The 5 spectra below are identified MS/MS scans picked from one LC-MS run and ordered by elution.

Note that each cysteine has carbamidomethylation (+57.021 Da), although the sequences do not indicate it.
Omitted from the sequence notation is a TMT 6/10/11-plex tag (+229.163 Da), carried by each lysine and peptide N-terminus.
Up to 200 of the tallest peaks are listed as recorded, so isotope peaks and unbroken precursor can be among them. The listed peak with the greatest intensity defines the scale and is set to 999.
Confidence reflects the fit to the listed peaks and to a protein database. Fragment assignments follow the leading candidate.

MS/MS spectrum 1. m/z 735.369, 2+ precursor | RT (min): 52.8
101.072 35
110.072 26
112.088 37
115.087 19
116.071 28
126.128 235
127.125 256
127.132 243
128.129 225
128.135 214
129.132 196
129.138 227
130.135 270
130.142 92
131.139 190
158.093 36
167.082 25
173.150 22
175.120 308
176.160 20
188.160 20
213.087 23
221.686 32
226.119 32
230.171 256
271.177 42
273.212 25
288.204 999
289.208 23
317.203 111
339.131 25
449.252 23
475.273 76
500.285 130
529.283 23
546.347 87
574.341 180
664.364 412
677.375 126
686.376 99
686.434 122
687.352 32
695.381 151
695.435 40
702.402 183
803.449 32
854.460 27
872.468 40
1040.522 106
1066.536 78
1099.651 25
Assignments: y1 at 175.12, y2 at 288.20, y4 at 500.29, b1 at 317.20, b3 at 475.27, b4 at 574.34, b5 at 702.40, b6 at 803.45, y1-NH3 at 158.09, y2-NH3 at 271.18, b7-H3PO4 at 872.47, a4 at 546.35, parent-H3PO4²⁺ at 686.38, internal-PD at 213.09, imm Q at 101.07, imm R-NH3 at 112.09, intact tag at 230.17, reporter at 126.13, reporter at 127.13, reporter at 127.13, reporter at 128.13, reporter at 128.14, reporter at 129.13, reporter at 129.14, reporter at 130.14, reporter at 130.14, reporter at 131.14, y2 isotope at 289.21
Peptide: STGVQTS[+79.9663]PDLR
Confidence in the match: 99%
Chemical formula: C55[13C]4H102N16[15N]O24P; Explained intensity: 77%; Backbone bonds with an ion: 8 of 10; Source protein: Inhibitory synaptic factor 2A (Insyn2a, Q3USH1); Protein positions: 102-112

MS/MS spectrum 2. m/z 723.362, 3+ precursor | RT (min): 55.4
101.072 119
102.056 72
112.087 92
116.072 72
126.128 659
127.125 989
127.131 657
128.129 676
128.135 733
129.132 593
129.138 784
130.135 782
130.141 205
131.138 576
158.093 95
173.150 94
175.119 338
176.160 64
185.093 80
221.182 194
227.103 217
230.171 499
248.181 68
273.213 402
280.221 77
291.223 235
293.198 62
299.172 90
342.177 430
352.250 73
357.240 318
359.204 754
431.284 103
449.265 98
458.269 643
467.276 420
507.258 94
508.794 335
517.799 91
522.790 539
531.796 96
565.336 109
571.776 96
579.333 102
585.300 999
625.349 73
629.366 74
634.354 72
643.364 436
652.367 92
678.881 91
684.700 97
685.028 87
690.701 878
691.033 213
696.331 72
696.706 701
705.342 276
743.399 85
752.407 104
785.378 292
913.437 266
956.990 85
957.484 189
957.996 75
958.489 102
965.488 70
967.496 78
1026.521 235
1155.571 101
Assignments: y1 at 175.12, y3 at 359.20, y5 at 585.30, y7 at 785.38, y8 at 913.44, y9 at 1026.52, y10 at 1155.57, b5²⁺ at 507.26, b6²⁺ at 571.78, y1-NH3 at 158.09, y3-NH3 at 342.18, y6-H2O at 696.33, b3-H3PO4²⁺ at 357.24, b5-H3PO4²⁺ at 458.27, b6-H3PO4²⁺ at 522.79, b7-H3PO4²⁺ at 579.33, b8-H3PO4²⁺ at 643.36, b9-H3PO4²⁺ at 678.88, b10-H3PO4²⁺ at 743.40, parent-H3PO4³⁺ at 690.70, internal-PS at 185.09, internal-EP at 227.10, imm Q at 101.07, imm E at 102.06, imm R-NH3 at 112.09, intact tag at 230.17, reporter at 126.13, reporter at 127.13, reporter at 127.13, reporter at 128.13, reporter at 128.14, reporter at 129.13, reporter at 129.14, reporter at 130.14, reporter at 130.14, reporter at 131.14, parent-H3PO4³⁺ isotope at 691.03
Peptide: KGS[+79.9663]SDELQAEPEPSR
Confidence in the match: 95%
Chemical formula: C82[13C]8H149N22[15N]2O35P; Explained intensity: 75%; Backbone bonds with an ion: 7 of 14; Source protein: Discs large MAGUK scaffold protein 1 (Dlg1, D3Z3B8); Protein positions: 38-52

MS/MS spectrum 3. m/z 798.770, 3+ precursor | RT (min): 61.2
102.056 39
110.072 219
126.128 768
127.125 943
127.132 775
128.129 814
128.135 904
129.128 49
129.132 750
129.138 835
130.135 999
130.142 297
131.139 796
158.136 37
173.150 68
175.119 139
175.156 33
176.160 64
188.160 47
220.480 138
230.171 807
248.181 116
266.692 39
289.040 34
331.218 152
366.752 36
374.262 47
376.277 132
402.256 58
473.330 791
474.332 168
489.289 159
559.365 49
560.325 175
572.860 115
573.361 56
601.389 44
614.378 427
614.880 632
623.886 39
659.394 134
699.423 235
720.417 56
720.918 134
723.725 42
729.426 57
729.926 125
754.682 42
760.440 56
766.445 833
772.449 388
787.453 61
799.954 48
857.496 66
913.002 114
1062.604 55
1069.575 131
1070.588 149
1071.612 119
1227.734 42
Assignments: y1 at 376.28, y2 at 473.33, y4 at 699.42, y6 at 857.50, y8 at 1069.58, b1 at 331.22, b2 at 402.26, b3 at 489.29, b4 at 560.33, b5 at 659.39, b7 at 787.45, b8²⁺ at 572.86, b9-H3PO4²⁺ at 614.38, b11-H3PO4²⁺ at 720.42, a2 at 374.26, imm E at 102.06, intact tag at 230.17, reporter at 126.13, reporter at 127.13, reporter at 127.13, reporter at 128.13, reporter at 128.14, reporter at 129.13, reporter at 129.13, reporter at 129.14, reporter at 130.14, reporter at 130.14, reporter at 131.14, y2 isotope at 474.33, b8²⁺ isotope at 573.36, b9-H3PO4²⁺ isotope at 614.88, y8 isotope at 1070.59
Peptide: TASAVAGKT[+79.9663]PDASPEPK
Confidence in the match: 99%
Chemical formula: C93[13C]12H176N22[15N]3O35P; Explained intensity: 80%; Backbone bonds with an ion: 12 of 16; Source protein: 26S proteasome non-ATPase regulatory subunit 1 (Psmd1, Q3TXS7); Protein positions: 303-319

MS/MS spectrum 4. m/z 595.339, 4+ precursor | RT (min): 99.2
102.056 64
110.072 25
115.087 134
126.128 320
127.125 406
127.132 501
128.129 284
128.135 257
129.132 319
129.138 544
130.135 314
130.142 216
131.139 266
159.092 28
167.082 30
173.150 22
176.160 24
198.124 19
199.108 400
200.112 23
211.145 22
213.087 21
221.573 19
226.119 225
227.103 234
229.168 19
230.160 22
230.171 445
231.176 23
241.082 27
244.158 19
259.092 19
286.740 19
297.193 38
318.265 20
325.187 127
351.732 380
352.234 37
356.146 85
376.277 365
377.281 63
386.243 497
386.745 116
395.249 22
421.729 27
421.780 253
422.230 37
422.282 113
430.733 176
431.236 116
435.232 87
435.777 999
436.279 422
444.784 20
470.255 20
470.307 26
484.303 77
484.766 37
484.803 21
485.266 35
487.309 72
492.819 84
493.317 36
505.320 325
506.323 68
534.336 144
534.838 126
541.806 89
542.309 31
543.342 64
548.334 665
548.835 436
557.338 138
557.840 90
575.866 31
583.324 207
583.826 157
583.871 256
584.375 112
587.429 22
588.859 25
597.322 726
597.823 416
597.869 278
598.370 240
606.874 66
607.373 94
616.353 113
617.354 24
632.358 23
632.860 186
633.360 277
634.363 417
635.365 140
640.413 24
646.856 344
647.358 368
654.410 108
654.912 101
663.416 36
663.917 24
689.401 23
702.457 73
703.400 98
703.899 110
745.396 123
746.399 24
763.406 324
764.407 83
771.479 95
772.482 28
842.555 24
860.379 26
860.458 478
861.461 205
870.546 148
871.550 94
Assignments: y1 at 376.28, y2 at 505.32, y3 at 634.36, y4 at 763.41, y5 at 860.46, y5²⁺ at 430.73, b1 at 587.43, b2 at 702.46, b2²⁺ at 351.73, b3²⁺ at 435.23, b4²⁺ at 484.77, b6²⁺ at 597.32, b7²⁺ at 646.86, b8²⁺ at 703.40, y2-H2O at 487.31, y2-H2O²⁺ at 244.16, y3-H2O at 616.35, y4-H2O at 745.40, y5-H2O²⁺ at 421.73, b3-H3PO4 at 771.48, b3-H3PO4²⁺ at 386.24, b4-H3PO4 at 870.55, b4-H3PO4²⁺ at 435.78, b5-H3PO4²⁺ at 484.30, b6-H3PO4²⁺ at 548.33, b7-H3PO4²⁺ at 597.87, b8-H3PO4²⁺ at 654.41, internal-PQ-CO at 198.12, internal-PE-CO at 199.11, internal-LP at 211.15, internal-PQ at 226.12, internal-PE at 227.10, internal-EE-H2O at 241.08, internal-EE at 259.09, internal-VPQ at 325.19, internal-PEE at 356.15, imm E at 102.06, intact tag at 230.17, reporter at 126.13, reporter at 127.13, reporter at 127.13, reporter at 128.13, reporter at 128.14, reporter at 129.13, reporter at 129.14, reporter at 130.14, reporter at 130.14, reporter at 131.14, internal-PE-CO isotope at 200.11, intact tag isotope at 231.18, b2²⁺ isotope at 352.23, y1 isotope at 377.28, b3-H3PO4²⁺ isotope at 386.75, y5²⁺ isotope at 431.24, b4-H3PO4²⁺ isotope at 436.28, b5-H3PO4²⁺ isotope at 484.80, b4²⁺ isotope at 485.27, y2 isotope at 506.32, b6-H3PO4²⁺ isotope at 548.84, b6²⁺ isotope at 597.82, b7-H3PO4²⁺ isotope at 598.37, y3-H2O isotope at 617.35, y3 isotope at 635.37, b7²⁺ isotope at 647.36, b8-H3PO4²⁺ isotope at 654.91, b8²⁺ isotope at 703.90, y4-H2O isotope at 746.40, y4 isotope at 764.41, b3-H3PO4 isotope at 772.48, y5 isotope at 861.46, b4-H3PO4 isotope at 871.55
Peptide: KDS[+79.9663]VPQVLLPEEEK
Confidence in the match: 99%
Chemical formula: C95[13C]12H180N20[15N]3O34P; Explained intensity: 82%; Backbone bonds with an ion: 12 of 13; Source protein: Rho guanine nucleotide exchange factor 6 (Arhgef6, Q8K4I3); Protein positions: 677-690

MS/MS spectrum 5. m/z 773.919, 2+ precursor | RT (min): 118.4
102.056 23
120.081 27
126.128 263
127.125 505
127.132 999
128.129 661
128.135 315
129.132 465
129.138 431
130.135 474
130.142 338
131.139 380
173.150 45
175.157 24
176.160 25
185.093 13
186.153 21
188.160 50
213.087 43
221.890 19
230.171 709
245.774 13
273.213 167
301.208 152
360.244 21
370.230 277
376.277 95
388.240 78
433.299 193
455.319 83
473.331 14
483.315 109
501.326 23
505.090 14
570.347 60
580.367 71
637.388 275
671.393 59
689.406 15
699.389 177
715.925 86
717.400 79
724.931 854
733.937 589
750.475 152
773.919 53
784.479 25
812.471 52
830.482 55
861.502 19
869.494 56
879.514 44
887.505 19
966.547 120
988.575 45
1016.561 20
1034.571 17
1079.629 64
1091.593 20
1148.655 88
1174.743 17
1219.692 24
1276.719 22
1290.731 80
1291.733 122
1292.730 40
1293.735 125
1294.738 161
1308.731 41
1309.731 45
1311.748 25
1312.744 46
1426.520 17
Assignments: y1 at 376.28, y2 at 433.30, y3 at 580.37, y4 at 637.39, y5 at 750.48, y6 at 879.51, y7 at 966.55, y8 at 1079.63, b1 at 301.21, y6-H2O at 861.50, y9-H3PO4 at 1148.66, b2-H3PO4 at 370.23, b3-H3PO4 at 483.32, b4-H3PO4 at 570.35, b5-H3PO4 at 699.39, b6-H3PO4 at 812.47, b7-H3PO4 at 869.49, b8-H3PO4 at 1016.56, a1 at 273.21, parent-H3PO4²⁺ at 724.93, parent²⁺ at 773.92, imm E at 102.06, imm F at 120.08, intact tag at 230.17, reporter at 126.13, reporter at 127.13, reporter at 127.13, reporter at 128.13, reporter at 128.14, reporter at 129.13, reporter at 129.14, reporter at 130.14, reporter at 130.14, reporter at 131.14
Peptide: AS[+79.9663]LSEIGFGK
Confidence in the match: 85%
Other possibilities: ASLS[+79.9663]EIGFGK (10%)
Chemical formula: C61[13C]8H114N13[15N]2O22P; Explained intensity: 79%; Backbone bonds with an ion: 9 of 9; Source protein: Cyclin-dependent kinase 17 (Cdk17, Q8K0D0); Protein positions: 179-188

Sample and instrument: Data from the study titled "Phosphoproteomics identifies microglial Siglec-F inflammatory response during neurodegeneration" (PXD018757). Taxon: Mus musculus. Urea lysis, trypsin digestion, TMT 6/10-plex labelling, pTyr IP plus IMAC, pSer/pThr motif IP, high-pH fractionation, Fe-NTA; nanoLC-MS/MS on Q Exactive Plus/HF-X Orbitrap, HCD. Conditions of this sample: method: TMT labelled, phosphopeptide enrichment, LC-MS/MS. The digestion used trypsin. Precursors were fragmented using HCD.